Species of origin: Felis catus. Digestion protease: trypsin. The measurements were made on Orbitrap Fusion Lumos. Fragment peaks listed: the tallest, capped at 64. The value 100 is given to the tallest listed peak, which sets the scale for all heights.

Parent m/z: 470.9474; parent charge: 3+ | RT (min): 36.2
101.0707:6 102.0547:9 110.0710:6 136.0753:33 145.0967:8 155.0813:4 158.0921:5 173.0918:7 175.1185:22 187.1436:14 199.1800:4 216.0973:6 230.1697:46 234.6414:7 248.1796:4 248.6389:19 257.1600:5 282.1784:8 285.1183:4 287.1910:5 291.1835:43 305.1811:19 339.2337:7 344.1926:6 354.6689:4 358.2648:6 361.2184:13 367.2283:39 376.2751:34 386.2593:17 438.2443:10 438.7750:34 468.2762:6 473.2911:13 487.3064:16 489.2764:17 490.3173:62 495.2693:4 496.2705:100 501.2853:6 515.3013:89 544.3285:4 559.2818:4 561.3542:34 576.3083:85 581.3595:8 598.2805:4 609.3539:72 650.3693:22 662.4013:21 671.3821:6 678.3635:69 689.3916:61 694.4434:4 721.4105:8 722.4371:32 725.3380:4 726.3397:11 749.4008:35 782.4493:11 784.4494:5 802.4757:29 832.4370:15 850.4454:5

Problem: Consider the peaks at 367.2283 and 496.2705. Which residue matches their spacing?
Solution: Spacing 129.0422 -> glutamate (E), residue mass 129.0426.

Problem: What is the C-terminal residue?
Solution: Arginine, symbol R.

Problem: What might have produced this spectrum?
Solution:
- (+229.16)-HEILLSQSVR (0.99)

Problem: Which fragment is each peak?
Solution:
mz,ion
175.12,y1
361.22,y3
489.28,y4
576.31,y5
689.39,y6
802.48,y7
367.23,b1
496.27,b2
248.64,b2++
609.35,b3
305.18,b3++
722.44,b4
158.09,y1-NH3
257.16,y2-NH3
344.19,y3-NH3
559.28,y5-NH3
671.38,y6-H2O
339.23,a1
468.28,a2
581.36,a3
694.44,a4
216.10,int(SQ)
101.07,Q immonium
102.05,E immonium
110.07,H immonium
230.17,tag ion

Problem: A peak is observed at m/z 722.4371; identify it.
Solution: That's b4 at m/z 722.4371, in other words the first 4 residues (HEIL), charge 1+.

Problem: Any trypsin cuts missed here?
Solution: Count: 0.

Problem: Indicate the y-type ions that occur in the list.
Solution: y1, y3, y4, y5, y6 and y7.

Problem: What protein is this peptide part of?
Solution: Delta-1-pyrroline-5-carboxylate synthase (ALDH18A1, A0ABI7WVH9), residues 131 to 140.